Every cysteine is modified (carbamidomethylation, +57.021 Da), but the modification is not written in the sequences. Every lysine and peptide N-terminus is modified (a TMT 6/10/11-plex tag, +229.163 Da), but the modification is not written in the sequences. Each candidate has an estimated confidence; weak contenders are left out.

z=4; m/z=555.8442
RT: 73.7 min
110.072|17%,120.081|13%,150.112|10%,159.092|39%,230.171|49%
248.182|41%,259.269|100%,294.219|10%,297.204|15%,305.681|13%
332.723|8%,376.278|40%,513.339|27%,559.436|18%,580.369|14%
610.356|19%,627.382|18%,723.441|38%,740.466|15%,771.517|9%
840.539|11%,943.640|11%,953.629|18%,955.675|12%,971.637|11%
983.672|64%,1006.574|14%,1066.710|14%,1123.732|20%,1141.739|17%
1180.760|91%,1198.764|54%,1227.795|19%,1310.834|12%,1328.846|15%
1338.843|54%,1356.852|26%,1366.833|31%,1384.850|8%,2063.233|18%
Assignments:
110.07  imm(H)
159.09  imm(W)
230.17  whole tag
294.22  b1++
305.68  y3++
376.28  y1
513.34  y2
559.44  a1
610.36  y3
723.44  y4
740.47  b10-H2O++
771.52  b3
840.54  b4-H2O
943.64  a5
953.63  b5-H2O
971.64  b5
1066.71  b6-H2O
1123.73  b7-H2O
1141.74  b7
1180.76  b8-H2O
1198.76  b8
1356.85  a9
1366.83  b9-H2O
1384.85  b9
Sequences that fit:
* KPSSILGGWIIN(-nh3)HK	favoured
Precursor neutral mass: 2219.348 Da

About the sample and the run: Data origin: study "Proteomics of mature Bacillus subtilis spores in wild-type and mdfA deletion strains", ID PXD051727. In terms of species, the sample is from Bacillus subtilis PY79. The protease used was trypsin. The mass spectrometer was Orbitrap Fusion.